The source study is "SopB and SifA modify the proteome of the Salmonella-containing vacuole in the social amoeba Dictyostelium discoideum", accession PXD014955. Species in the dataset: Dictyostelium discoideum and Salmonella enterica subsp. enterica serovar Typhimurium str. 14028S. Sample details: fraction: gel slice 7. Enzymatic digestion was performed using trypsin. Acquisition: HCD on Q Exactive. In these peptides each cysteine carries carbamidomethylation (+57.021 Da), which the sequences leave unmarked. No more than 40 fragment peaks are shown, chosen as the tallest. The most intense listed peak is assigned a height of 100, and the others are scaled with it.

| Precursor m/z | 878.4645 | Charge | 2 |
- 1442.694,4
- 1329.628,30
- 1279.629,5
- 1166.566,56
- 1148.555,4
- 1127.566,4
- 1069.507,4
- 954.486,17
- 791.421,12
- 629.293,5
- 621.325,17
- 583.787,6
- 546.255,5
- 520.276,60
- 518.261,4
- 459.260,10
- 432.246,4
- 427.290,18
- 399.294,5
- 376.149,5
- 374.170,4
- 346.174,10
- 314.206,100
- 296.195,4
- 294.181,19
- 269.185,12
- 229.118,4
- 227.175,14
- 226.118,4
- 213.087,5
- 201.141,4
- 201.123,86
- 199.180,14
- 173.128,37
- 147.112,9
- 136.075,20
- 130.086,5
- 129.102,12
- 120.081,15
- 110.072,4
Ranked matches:
- SILIYPDYGLTPEFK - almost certain
Chemical formula: C85H126N16O24 | Precursor error: +0.8 ppm | Explained intensity: 89% | Bond coverage: 11 of 14 | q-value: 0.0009 | Measured neutral mass: 1754.914 Da
Assigned peaks: y1 = 147.112, y2 = 294.181, y4 = 520.276, y5 = 621.325, y7 = 791.421, y8 = 954.486, y9 = 1069.507, y10 = 1166.566, y10^2 = 583.787, y11 = 1329.628, y12 = 1442.694, b2 = 201.123, b3 = 314.206, b4 = 427.290, y1-H2O = 129.102, y1-NH3 = 130.086, y10-H2O = 1148.555, b3-H2O = 296.195, a2 = 173.128, a4 = 399.294, int. IL-CO = 199.180, int. PD = 213.087, int. IL = 227.175, int. PEF = 374.170, int. YPD = 376.149, int. PDYGL = 546.255, immonium F = 120.081, immonium Y = 136.075